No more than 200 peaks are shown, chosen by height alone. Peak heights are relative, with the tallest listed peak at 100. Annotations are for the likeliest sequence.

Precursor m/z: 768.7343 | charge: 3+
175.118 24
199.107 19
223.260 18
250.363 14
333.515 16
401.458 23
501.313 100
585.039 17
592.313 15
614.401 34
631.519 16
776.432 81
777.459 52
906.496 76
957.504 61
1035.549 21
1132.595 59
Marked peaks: y1 175.118, y4 501.313, y5 614.401, b7-H2O 776.432, y6 777.459, y7 906.496, b8 957.504, y8 1035.549, y9 1132.595
Likeliest peptide: ITHIESLYASGPEEYLNVLR - probable
Theoretical neutral mass: 2303.1798 Da | Precursor error: +0.6 ppm | Intensity explained: 79% | Cleavages seen: 8 of 19 | Measured neutral mass: 2303.181 Da

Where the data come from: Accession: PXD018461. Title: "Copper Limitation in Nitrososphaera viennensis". Origin (species): Nitrososphaera viennensis EN76. Experimental condition: strain: EN76; material: cells; treatment: copper limitation (TETA chelator); time: 13 days; extract: TRIzol protein extract. Cleavage enzyme: trypsin. The peptides were measured on Q Exactive Plus. Peaks come from MaxQuant's processed lists, in which most multiply charged fragments are given as 1+.